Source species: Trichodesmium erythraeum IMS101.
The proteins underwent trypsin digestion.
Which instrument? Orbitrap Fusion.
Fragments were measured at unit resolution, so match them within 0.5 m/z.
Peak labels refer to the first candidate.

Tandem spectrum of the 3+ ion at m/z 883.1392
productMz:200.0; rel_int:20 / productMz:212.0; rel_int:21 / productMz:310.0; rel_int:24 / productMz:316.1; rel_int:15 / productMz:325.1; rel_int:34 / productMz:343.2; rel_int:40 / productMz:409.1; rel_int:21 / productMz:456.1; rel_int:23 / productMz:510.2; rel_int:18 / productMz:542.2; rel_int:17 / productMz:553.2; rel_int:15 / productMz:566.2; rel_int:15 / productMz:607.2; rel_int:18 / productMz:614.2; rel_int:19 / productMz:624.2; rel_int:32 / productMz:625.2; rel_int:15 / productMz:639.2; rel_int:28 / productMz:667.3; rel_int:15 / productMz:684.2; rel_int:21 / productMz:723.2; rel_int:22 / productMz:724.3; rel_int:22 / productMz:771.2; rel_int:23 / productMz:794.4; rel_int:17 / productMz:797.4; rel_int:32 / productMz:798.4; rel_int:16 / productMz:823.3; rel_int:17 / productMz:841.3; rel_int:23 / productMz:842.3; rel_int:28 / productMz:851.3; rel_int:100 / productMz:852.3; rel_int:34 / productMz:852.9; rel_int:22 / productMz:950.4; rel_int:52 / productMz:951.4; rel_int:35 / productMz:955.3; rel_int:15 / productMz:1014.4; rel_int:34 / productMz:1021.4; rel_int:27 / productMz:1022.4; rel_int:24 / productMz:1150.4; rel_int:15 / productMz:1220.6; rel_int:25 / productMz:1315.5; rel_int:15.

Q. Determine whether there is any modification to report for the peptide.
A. No reportable modification.

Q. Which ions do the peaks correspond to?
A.
* 310.0 = y2
* 409.1 = y3
* 510.2 = y4
* 624.2 = y5
* 723.2 = y6
* 794.4 = y7
* 851.3 = y8
* 950.4 = y9
* 1021.4 = y10
* 1220.6 = y12
* 343.2 = b3
* 684.2 = b6
* 797.4 = b7
* 607.2 = y5-17
* 212.0 = b2-18
* 325.1 = b3-18
* 456.1 = b4-18
* 553.2 = b5-18
* 667.3 = y13^2+ or b6-17
* 625.2 = y5 13C
* 798.4 = b7 13C
* 852.3 = y8 13C
* 951.4 = y9 13C

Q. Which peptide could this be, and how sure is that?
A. QTIMPLLSEVSDIAQAVGAVNTVYK (confident, 99%)

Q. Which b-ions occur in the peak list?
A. b3, b6 and b7.